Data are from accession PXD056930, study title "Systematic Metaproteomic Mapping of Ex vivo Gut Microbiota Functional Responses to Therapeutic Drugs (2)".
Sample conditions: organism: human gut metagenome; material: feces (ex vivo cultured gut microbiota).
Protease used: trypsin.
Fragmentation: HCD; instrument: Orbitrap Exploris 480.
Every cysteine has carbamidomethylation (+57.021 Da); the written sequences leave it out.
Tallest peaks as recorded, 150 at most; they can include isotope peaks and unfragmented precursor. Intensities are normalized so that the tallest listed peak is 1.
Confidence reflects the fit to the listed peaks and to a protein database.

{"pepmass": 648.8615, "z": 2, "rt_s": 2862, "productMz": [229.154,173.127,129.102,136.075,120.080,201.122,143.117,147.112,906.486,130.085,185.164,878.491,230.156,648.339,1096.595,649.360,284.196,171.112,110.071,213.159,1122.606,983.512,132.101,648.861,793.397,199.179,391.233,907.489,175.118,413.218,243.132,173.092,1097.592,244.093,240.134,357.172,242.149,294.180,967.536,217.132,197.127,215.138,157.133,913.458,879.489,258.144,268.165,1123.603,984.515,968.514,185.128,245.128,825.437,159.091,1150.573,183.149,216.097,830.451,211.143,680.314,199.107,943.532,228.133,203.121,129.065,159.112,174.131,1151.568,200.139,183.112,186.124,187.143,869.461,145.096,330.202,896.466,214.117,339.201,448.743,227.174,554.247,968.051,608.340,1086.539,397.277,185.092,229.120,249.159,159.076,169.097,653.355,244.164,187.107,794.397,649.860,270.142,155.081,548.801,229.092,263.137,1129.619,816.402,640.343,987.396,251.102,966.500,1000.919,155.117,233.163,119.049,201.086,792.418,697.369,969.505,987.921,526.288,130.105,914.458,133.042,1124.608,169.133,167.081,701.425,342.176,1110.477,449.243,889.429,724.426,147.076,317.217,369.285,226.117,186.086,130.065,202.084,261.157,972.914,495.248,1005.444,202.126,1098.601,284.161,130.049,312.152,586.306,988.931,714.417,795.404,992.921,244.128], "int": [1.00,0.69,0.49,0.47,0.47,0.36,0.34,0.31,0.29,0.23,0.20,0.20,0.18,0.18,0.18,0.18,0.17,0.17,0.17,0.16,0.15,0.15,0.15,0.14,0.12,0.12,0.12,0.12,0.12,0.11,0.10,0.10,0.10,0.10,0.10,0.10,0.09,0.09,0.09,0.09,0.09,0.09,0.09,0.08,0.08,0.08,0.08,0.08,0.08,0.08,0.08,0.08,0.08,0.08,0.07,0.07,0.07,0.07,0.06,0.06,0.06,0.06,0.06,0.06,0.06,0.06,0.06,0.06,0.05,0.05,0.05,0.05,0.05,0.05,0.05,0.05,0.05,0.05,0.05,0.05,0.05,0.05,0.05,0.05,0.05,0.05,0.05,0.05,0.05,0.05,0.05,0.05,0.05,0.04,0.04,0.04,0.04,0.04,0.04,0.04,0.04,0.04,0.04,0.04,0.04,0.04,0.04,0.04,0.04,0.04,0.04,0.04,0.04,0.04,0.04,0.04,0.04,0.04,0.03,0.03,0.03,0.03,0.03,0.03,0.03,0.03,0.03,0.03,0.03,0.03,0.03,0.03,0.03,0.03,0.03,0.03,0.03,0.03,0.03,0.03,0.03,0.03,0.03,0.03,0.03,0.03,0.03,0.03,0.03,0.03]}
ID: SLLNTEILPFK with a sodium ion in place of a proton (+21.982 Da) (unlocalised)
Confidence in the match: 90%
Neutral mass: 1295.708 Da
Ions assigned:
147.112,y1
294.180,y2
391.233,y3
983.512,y8
1096.595,y9
548.801,y9^2
201.122,b2
680.314,b6
793.397,b7
906.486,b8
129.102,y1-H2O
130.085,y1-NH3
183.112,b2-H2O
173.127,a2
878.491,a8
640.343,prec-NH3^2
648.861,prec^2
120.080,F immonium
174.131,a2+i
202.126,b2+i
649.360,prec^2+i
649.860,prec^2+2i
794.397,b7+i
795.404,b7+2i
879.489,a8+i
907.489,b8+i
984.515,y8+i
1097.592,y9+i
1098.601,y9+2i